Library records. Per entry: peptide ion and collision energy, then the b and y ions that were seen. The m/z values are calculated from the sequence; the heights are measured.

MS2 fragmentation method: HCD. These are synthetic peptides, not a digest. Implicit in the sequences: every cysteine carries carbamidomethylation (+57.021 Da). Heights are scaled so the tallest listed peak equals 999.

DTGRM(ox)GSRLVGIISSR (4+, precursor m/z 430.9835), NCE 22
175.095	12	y(3)²⁺
175.119	21	y(1)
217.082	29	b(2)
231.637	145	y(4)²⁺
262.151	53	y(2)
288.179	7	y(5)²⁺
349.183	621	y(3)
382.861	12	b(11)³⁺
462.267	257	y(4)
487.261	15	b(14)³⁺
502.284	339	y(14)³⁺
516.272	13	b(15)³⁺
535.967	43	y(15)³⁺
545.277	19	b(10)²⁺
573.788	530	b(11)²⁺
630.330	999	b(12)²⁺
632.373	9	y(6)
686.872	50	b(13)²⁺

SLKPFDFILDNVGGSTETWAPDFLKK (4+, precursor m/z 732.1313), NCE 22
147.113	14	y(1)
201.123	33	b(2)
275.208	15	y(2)
329.218	36	b(3)
344.687	5	b(6)²⁺
374.224	12	y(6)²⁺
388.292	6	y(3)
409.742	8	y(7)²⁺
418.221	48	b(7)²⁺
474.763	98	b(8)²⁺
502.782	4	y(8)²⁺
531.305	48	b(9)²⁺
535.360	15	y(4)
545.951	10	y(15)³⁺
553.306	9	y(9)²⁺
573.340	7	b(5)
583.965	5	y(16)³⁺
588.819	52	b(10)²⁺
617.827	6	y(10)²⁺
622.307	10	y(17)³⁺
645.840	88	b(11)²⁺
650.387	5	y(5)
660.002	48	y(18)³⁺
668.351	17	y(11)²⁺
688.366	70	b(6)
695.374	152	b(12)²⁺
697.697	17	y(19)³⁺
711.867	17	y(12)²⁺
723.885	21	b(13)²⁺
740.378	97	y(13)²⁺
747.440	79	y(6)
768.888	999	y(14)²⁺
818.422	146	y(15)²⁺
835.435	306	b(7)
866.436	12	y(23)³⁺
875.444	147	y(16)²⁺
909.134	9	y(24)³⁺
932.957	280	y(17)²⁺
948.519	216	b(8)
961.481	4	b(18)²⁺
989.499	210	y(18)²⁺
1004.556	22	y(8)
1046.042	12	y(19)²⁺
1061.603	32	b(9)
1105.604	16	y(9)
1176.630	25	b(10)
1234.647	7	y(10)
1290.673	32	b(11)

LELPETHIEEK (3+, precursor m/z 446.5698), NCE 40
147.113	591	y(1)
203.103	16	y(3)²⁺
243.134	999	b(2)
276.155	240	y(2)
378.698	68	y(6)²⁺
405.198	195	y(3)
443.219	40	y(7)²⁺
491.746	566	y(8)²⁺
518.282	296	y(4)
655.341	193	y(5)
756.389	374	y(6)
885.431	239	y(7)
982.484	199	y(8)

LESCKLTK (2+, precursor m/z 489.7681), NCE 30
147.113	217	y(1)
243.134	375	b(2)
248.160	121	y(2)
330.166	22	b(3)
361.245	71	y(3)
368.705	157	y(6)²⁺
433.226	133	y(7)²⁺
489.340	25	y(4)
618.292	42	b(5)
649.370	90	y(5)
731.376	68	b(6)
736.402	999	y(6)
832.423	59	b(7)
865.445	337	y(7)

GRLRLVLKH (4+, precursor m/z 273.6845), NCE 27
156.077	834	y(1)
199.132	24	y(3)²⁺
214.130	40	b(2)
242.161	999	b(4)²⁺
270.189	10	b(7)³⁺
284.172	115	y(2)
298.703	312	b(5)²⁺
327.214	26	b(3)
348.237	291	b(6)²⁺
397.256	53	y(3)
404.779	28	b(7)²⁺
439.800	10	y(7)²⁺
483.315	25	b(4)
596.399	13	b(5)

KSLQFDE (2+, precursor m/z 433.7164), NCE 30
148.060	999	y(1)
216.134	71	b(2)
229.142	41	b(4)²⁺
263.087	442	y(2)
302.676	14	b(5)²⁺
329.218	137	b(3)
360.190	8	b(6)²⁺
410.156	144	y(3)
457.277	362	b(4)
538.214	21	y(4)
604.345	228	b(5)
719.372	576	b(6)

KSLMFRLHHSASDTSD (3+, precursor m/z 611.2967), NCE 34
134.045	710	y(1)
216.134	63	b(2)
221.077	999	y(2)
329.218	78	b(3)
507.289	114	b(8)²⁺
575.819	325	b(9)²⁺
619.335	241	b(10)²⁺
654.853	166	b(11)²⁺
698.369	98	b(12)²⁺
755.883	679	b(13)²⁺
763.428	87	b(6)
806.407	236	b(14)²⁺
852.394	92	y(15)²⁺
1013.571	198	b(8)

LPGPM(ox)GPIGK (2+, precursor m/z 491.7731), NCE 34
147.113	172	y(1)
204.134	169	y(2)
211.144	89	b(2)
268.166	37	b(3)
358.194	85	y(7)²⁺
386.705	67	y(8)²⁺
435.231	999	y(9)²⁺
471.293	58	y(5)
512.254	40	b(5)
569.275	63	b(6)
618.328	26	y(6)
666.328	68	b(7)
715.381	67	y(7)
772.402	156	y(8)
779.412	34	b(8)
869.455	56	y(9)

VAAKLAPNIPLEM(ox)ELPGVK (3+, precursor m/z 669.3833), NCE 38
147.113	192	y(1)
171.113	126	b(2)
242.150	78	b(3)
246.181	55	y(2)
303.203	68	y(3)
326.213	50	b(7)²⁺
370.245	76	b(4)
383.235	34	b(8)²⁺
400.255	999	y(4)
483.329	159	b(5)
513.340	120	y(5)
554.366	443	b(6)
564.802	145	y(10)²⁺
642.382	70	y(6)
651.419	40	b(7)
765.462	425	b(8)
789.417	75	y(7)
878.546	136	b(9)
918.460	135	y(8)
1031.544	70	y(9)
1128.597	115	y(10)

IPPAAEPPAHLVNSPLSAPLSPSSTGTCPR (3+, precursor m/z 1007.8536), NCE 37
175.119	29	y(1)
211.144	441	b(2)
272.172	112	y(2)
308.197	34	b(3)
379.234	29	b(4)
432.202	52	y(3)
450.271	34	b(5)
481.722	65	y(9)²⁺
491.261	315	b(10)²⁺
525.238	20	y(10)²⁺
533.250	30	y(4)
547.803	15	b(11)²⁺
579.314	69	b(6)
590.271	89	y(5)
630.306	29	y(12)²⁺
691.319	77	y(6)
746.401	58	b(15)²⁺
778.351	79	y(7)
802.943	16	b(16)²⁺
844.456	14	b(9)
865.383	97	y(8)
962.436	678	y(9)
981.515	88	b(10)
1049.468	331	y(10)
1094.599	17	b(11)
1162.552	120	y(11)
1193.668	16	b(12)
1222.124	122	y(24)²⁺
1259.605	999	y(12)
1295.679	9	b(27)²⁺
1330.642	147	y(13)
1394.743	34	b(14)
1406.208	20	y(28)²⁺
1417.674	157	y(14)
1530.758	37	y(15)
1627.811	159	y(16)
1714.843	38	y(17)
1828.886	62	y(18)
1927.954	32	y(19)

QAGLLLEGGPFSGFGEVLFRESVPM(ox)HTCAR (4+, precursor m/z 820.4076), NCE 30
175.119	165	y(1)
200.103	424	b(2)
257.124	314	b(3)
322.650	77	y(5)²⁺
370.208	472	b(4)
444.694	999	y(7)²⁺
483.293	477	b(5)
507.234	113	y(4)
573.620	43	y(14)³⁺
596.377	192	b(6)
635.642	62	y(16)³⁺
644.293	205	y(5)
680.316	63	y(11)²⁺
703.672	94	y(18)³⁺
725.419	166	b(7)
732.682	151	y(19)³⁺
753.851	237	y(12)²⁺
782.441	133	b(8)
810.393	351	y(13)²⁺
814.056	857	y(21)³⁺
833.063	225	y(22)³⁺
839.462	238	b(9)
852.070	452	y(23)³⁺
859.927	365	y(14)²⁺
888.381	491	y(7)
895.085	423	y(24)³⁺
924.448	205	y(15)²⁺
932.779	427	y(25)³⁺
952.959	779	y(16)²⁺
970.474	111	y(26)³⁺
1026.493	252	y(17)²⁺
1055.004	860	y(18)²⁺
1098.520	847	y(19)²⁺
1146.587	80	b(22)²⁺
1172.054	260	y(20)²⁺
1220.580	246	y(21)²⁺
1277.602	272	y(23)²⁺
1342.123	106	y(24)²⁺

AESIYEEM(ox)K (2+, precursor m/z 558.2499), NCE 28
147.113	37	y(1)
201.087	860	b(2)
288.119	328	b(3)
294.148	144	y(2)
358.152	63	y(5)²⁺
401.203	38	b(4)
414.694	25	y(6)²⁺
423.191	106	y(3)
458.210	46	y(7)²⁺
522.731	14	y(8)²⁺
552.233	239	y(4)
564.266	9	b(5)
693.309	2	b(6)
715.297	999	y(5)
822.352	2	b(7)
828.381	182	y(6)
915.413	925	y(7)
969.387	2	b(8)
1044.455	19	y(8)